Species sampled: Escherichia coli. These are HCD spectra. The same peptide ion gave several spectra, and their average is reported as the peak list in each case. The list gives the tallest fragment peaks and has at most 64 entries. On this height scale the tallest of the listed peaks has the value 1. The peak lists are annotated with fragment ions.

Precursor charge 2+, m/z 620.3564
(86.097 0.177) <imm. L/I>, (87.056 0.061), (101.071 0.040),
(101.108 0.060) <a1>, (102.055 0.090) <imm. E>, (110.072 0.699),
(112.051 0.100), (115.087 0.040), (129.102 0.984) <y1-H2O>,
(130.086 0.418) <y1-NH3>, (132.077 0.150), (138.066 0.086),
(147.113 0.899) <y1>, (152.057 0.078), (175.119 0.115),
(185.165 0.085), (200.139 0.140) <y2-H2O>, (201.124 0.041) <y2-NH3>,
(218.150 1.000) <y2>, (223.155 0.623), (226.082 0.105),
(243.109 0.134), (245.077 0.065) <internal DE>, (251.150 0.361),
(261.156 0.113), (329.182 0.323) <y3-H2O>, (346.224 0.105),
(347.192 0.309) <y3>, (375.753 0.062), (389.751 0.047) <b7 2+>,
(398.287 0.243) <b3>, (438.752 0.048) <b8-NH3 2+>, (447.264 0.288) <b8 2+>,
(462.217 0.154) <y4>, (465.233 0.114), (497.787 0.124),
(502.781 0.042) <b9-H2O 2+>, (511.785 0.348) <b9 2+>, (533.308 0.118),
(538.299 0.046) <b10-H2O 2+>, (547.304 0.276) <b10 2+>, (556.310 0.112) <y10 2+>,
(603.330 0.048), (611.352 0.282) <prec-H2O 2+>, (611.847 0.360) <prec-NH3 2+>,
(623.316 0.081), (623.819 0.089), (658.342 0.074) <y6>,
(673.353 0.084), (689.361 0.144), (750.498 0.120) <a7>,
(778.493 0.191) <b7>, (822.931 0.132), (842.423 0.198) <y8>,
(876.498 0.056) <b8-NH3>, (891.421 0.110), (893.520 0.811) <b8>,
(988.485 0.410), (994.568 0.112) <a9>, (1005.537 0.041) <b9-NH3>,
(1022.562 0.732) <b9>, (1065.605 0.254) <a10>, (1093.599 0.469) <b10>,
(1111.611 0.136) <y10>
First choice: KLRPSPVDEAK
Match probability: 99%
Monoisotopic mass: 1238.6983 Da; Explained intensity: 69%; Bond coverage: 7 of 10; Protein match: Phosphoenolpyruvate carboxylase (ppc, P00864); Protein positions: 193-203